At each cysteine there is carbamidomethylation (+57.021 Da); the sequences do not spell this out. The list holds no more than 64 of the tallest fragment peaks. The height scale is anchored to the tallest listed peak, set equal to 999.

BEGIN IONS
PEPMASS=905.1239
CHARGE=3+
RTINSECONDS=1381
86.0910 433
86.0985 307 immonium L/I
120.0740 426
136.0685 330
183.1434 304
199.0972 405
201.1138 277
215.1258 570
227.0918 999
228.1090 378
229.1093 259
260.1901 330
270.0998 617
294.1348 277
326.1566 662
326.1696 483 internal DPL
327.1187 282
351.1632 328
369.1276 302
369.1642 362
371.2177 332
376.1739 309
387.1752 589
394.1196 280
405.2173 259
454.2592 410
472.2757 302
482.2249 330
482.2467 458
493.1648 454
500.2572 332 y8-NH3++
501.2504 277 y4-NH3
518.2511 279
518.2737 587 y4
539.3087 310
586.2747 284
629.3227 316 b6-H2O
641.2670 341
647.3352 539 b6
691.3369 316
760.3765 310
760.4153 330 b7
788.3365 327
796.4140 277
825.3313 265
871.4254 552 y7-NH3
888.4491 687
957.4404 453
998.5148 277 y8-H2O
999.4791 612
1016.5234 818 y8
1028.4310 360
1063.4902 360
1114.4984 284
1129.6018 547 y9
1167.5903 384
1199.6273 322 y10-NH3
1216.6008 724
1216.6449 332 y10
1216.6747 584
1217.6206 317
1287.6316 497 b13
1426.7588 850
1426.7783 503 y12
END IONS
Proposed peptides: {"EISGIFLSNGPGDPLSLQQEIEEIK": "90%"}
Formula: C120H193N29O42
Mass error: -13.2 ppm
Intensity explained: 26%
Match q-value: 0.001
Neutral mass: 2712.350 Da
Stretches of unproven order: E1-F6, S8-D13, P14-L15, Q18-I21, E22-K25

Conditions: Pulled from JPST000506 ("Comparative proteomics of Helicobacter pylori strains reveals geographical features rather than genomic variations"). Sample conditions: organism: Helicobacter pylori. Protease: trypsin.